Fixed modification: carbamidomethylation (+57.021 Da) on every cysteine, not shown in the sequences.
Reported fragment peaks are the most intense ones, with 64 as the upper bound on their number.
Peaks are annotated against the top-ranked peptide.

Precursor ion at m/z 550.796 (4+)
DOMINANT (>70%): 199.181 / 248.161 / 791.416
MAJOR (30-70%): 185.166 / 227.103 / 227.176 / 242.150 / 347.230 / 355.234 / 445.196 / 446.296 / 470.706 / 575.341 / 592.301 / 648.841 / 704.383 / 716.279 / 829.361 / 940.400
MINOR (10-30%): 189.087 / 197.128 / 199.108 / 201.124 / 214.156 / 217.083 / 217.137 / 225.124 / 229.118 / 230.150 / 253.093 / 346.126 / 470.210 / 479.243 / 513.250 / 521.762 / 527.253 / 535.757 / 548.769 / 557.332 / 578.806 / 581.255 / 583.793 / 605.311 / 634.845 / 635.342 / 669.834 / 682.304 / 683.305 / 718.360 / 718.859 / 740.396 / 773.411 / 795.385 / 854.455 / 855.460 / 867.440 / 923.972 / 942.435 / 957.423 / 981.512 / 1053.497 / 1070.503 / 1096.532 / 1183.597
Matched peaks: y2 +TK (248.16) | y3 +V (347.23) | y4 +V (446.30) | y5 +E (575.34) | y6 +E (704.38) | y7 +S (791.42) | y11²⁺ (635.34) | b2 +IL (227.18) | b3 +Q (355.23) | b9 (1183.60) | b9²⁺ (592.30) | b10²⁺ +L (648.84) | y2-H2O (230.15) | y5-H2O (557.33) | y7-H2O (773.41) | a2 (199.18) | internal SE-CO (189.09) | internal IS (201.12) | internal LQ-CO (214.16) | internal SE (217.08) | internal DL (229.12) | internal LQ (242.15) | internal HD (253.09) | internal SEE (346.13) | internal SEEV (445.20)
Proposed peptide: ILQLYYHHDLISEEVVTK 0.99
Modified residues: none
Theoretical neutral mass: 2199.1576 Da
Intensity explained: 54%
Backbone bonds with an ion: 11 of 17
Species: Gibberella zeae

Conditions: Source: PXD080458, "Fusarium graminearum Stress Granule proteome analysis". Species of origin: Fusarium graminearum. Protease: trypsin. For these measurements the instrument was Q Exactive.